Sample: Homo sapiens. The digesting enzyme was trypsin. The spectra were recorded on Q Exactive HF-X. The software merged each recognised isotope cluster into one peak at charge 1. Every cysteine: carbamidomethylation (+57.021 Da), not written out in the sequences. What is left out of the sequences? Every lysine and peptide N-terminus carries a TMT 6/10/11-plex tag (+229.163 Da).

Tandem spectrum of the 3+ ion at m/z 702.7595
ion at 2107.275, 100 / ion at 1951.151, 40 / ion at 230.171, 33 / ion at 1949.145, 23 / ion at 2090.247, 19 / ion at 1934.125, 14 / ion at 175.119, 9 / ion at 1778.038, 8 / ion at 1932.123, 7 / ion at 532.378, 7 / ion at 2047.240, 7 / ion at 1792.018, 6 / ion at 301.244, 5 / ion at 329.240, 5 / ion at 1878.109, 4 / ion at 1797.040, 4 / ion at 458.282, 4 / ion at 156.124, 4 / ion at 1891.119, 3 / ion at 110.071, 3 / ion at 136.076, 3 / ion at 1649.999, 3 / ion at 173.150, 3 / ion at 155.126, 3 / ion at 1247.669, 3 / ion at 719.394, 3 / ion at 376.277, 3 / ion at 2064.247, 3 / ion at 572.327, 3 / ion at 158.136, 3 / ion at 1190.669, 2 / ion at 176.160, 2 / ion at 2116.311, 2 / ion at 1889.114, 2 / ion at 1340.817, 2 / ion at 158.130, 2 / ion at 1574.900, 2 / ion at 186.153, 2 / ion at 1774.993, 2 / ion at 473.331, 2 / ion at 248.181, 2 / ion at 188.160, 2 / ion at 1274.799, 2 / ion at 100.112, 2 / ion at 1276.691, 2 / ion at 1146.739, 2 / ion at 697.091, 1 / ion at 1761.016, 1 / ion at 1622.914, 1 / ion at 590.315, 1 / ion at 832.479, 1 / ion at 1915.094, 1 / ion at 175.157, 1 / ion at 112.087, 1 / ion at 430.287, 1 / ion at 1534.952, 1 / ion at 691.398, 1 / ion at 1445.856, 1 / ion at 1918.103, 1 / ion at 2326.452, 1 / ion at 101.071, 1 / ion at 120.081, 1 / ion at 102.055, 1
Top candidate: VENFIQKQEKR - 99%
Modified residues: only the fixed ones
Molecular formula: C86[13C]12H163N22[15N]3O25
Share of listed intensity explained: 25%
Bonds covered: 9 of 10
From protein: Phosphatidylinositol transfer protein beta isoform (PITPNB, P48739)
Position in protein: 209-219
Measured neutral mass: 2105.257 Da
Order not fixed by the main ion series: K7-Q8
Labelled peaks:
101.07	imm(Q)
102.06	imm(E)
112.09	imm(R-NH3)
120.08	imm(F)
175.12	y1
230.17	intact tag
301.24	a1
329.24	b1
430.29	a2
458.28	b2
532.38	y2
572.33	b3
691.40	a4
697.09	precursor-NH3(3+)
719.39	b4
832.48	b5
1146.74	y5
1274.80	y6
1445.86	b8
1534.95	y8
1574.90	b9
1761.02	y10-NH3
1778.04	y10